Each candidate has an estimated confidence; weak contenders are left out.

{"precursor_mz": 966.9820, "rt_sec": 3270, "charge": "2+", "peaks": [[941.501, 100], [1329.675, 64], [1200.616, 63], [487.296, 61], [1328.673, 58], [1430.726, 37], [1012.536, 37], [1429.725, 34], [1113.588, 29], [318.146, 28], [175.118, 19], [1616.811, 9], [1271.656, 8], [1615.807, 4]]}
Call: IGM(ox)WTGASTAPELDGALAR
Chance of being right: 99%
Close rivals: none
Elemental formula: C83H133N23O28S
Mass error: +4.3 ppm
Bond coverage: 10 of 18
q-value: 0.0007
Measured neutral mass: 1931.949 Da
Stretches of unproven order: I1-M3, P11-D14, G15-A18
Peak assignments: 175.118 y1, 487.296 y5, 941.501 y9, 1012.536 y10, 1113.588 y11, 1200.616 y12, 1271.656 y13, 1328.673 y14, 1429.725 y15, 1615.807 y16, 318.146 b3, 1329.675 y14 M+1, 1430.726 y15 M+1

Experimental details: Sample conditions: organism: Homo sapiens; material: dental calculus (archaeological); extract: SP3 protein extraction, trypsin digest. Enzyme: trypsin. Analysis was carried out on Q Exactive.